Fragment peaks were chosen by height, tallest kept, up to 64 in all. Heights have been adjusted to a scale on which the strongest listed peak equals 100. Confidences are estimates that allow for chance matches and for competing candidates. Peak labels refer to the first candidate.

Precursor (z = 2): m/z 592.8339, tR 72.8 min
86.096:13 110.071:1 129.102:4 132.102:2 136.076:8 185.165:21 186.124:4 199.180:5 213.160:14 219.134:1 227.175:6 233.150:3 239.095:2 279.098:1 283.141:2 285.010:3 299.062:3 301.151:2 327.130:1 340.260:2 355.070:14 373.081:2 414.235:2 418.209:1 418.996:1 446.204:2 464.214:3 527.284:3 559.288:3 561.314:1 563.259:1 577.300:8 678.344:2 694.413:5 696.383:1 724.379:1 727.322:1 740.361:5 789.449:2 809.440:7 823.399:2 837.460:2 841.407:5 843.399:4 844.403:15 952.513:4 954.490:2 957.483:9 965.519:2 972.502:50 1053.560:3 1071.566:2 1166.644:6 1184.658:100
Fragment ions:
- 86.10: imm L/I
- 132.10: y1
- 136.08: imm Y
- 185.17: a2
- 213.16: b2
- 233.15: y2
- 301.15: int DGK
- 414.24: int DGKI
- 464.21: int YDGK
- 527.28: b9^2
- 694.41: y6
- 789.45: b7
- 809.44: y7
- 952.51: b8
- 954.49: y8-H2O
- 972.50: y8
- 1053.56: b9
- 1071.57: y9
- 1184.66: parent
Top candidate: LVYDGKIYTL 70% or LVYDAVKYTL 30%
Measured neutral mass: 1183.653 Da

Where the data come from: Biological source: Homo sapiens. The study characterises the HLA class I immunopeptidome of an Ewing sarcoma cell line expressing HLA-A*02:01 to find presented epitopes of the tumour-associated antigen LOXHD1. Cells were analysed before and after interferon gamma exposure, and the eluted peptides were fractionated into pools before LC-MS. Sample details: run type: fraction series; strain: SK-N-MC expressing HLA-A*02:01; material: cells; health: Ewing sarcoma; treatment: untreated; extract: HLA class I peptides (bb7.2 immunoprecipitation); fraction: 4. Take into account that no protease digestion was applied to these peptides. The mass spectrometer was Orbitrap Fusion.